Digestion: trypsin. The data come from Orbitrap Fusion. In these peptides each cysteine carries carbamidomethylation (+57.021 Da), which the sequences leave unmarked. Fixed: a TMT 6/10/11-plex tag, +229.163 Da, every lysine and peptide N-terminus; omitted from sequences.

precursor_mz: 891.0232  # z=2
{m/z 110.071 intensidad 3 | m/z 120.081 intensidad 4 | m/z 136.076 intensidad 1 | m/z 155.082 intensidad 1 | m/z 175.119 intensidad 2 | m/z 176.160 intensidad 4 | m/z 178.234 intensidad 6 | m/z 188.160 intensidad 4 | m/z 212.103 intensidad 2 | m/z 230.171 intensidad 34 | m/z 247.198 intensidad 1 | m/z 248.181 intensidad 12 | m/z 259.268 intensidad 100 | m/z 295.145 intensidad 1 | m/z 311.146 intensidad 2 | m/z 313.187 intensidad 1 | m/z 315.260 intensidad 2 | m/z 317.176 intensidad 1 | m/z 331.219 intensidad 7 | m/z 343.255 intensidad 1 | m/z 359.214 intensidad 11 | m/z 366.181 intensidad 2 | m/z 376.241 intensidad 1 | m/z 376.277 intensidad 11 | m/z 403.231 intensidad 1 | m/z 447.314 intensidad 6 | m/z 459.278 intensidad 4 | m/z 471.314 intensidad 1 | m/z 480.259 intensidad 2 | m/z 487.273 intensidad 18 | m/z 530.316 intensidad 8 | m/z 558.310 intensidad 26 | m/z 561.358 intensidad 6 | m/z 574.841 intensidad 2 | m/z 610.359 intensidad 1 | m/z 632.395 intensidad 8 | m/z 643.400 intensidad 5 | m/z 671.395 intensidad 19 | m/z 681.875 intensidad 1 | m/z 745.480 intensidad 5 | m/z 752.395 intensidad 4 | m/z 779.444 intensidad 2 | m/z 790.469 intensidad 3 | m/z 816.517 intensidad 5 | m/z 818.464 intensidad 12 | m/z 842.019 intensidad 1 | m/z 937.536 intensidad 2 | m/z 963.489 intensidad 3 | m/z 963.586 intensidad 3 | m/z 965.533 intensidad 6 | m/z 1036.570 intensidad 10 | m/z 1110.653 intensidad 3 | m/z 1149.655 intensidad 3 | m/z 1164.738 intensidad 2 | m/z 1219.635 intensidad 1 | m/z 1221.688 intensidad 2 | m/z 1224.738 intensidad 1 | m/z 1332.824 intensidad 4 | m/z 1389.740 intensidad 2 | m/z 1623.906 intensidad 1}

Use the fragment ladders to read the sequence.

The 2+ precursor at m/z 891.0232 corresponds to a neutral mass of 1780.032 Da.

y-ion ladder, read starting at the C-terminus, from H2O plus a proton (19.018):
y1 376.277: +357.259 = K(+229.16)
y2 447.314: +71.037 = A
y3 561.358: +114.044 = N
y4 632.395: +71.037 = A
y5 745.480: +113.085 = L/I
y6 816.517: +71.037 = A
y7 963.586: +147.069 = F
y8 1110.653: +147.067 = F
Taking the last y ion from MH+ leaves 670.39 = unidentified residues

b ladder, starting at 1.007 for a proton, read from the N-terminus:
b1 359.214: +358.207 = E with the terminal +229.16
b2 487.273: +128.059 = Q
b3 558.310: +71.037 = A
b4 671.395: +113.085 = L/I
b5 818.464: +147.069 = F
b6 965.533: +147.069 = F
b7 1036.570: +71.037 = A
b8 1149.655: +113.085 = L/I

The matching sequence is EQAIFFAIANAK, which has a calculated mass of 1780.029 Da. Caveat: nothing in these steps tells L from I.

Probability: 99%
Fragment ions: 120.081 = immonium F, 230.171 = whole tag, 295.145 = int FF, 313.187 = int QAI, 331.219 = a1, 359.214 = b1, 366.181 = int FFA, 376.277 = y1, 447.314 = y2, 459.278 = a2, 487.273 = b2, 530.316 = a3, 558.310 = b3, 561.358 = y3, 632.395 = y4, 643.400 = a4, 671.395 = b4, 745.480 = y5, 790.469 = a5, 816.517 = y6, 818.464 = b5, 937.536 = a6, 963.586 = y7, 965.533 = b6, 1036.570 = b7, 1110.653 = y8, 1149.655 = b8